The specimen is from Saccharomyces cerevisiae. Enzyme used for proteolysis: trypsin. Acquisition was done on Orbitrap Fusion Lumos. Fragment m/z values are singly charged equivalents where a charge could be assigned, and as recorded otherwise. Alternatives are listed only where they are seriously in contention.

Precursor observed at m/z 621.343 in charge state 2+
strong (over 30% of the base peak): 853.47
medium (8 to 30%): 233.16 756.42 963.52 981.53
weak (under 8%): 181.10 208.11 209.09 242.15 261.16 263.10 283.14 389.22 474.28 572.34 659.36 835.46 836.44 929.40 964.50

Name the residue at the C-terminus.
R, arginine.

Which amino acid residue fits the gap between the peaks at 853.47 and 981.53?
The gap comes to 128.06. The residue that fits is glutamine (Q), residue mass 128.06.

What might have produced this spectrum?
FLQPPGQWIR - 99%

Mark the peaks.
a2 (233.16) | int. LQ (242.15) | b2 (261.16) | int. PGQ (283.14) | b3 (389.22) | y3 (474.28) | y5 (659.36) | y6 (756.42) | y7-NH3 (836.44) | y7 (853.47) | y8-NH3 (964.50) | y8 (981.53)

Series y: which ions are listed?
y3, y5, y6, y7 and y8.

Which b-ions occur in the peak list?
b2 and b3.

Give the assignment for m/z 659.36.
It is y5 at m/z 659.36: the last 5 residues (GQWIR), charge 1+.

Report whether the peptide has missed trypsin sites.
Missed cleavages: none.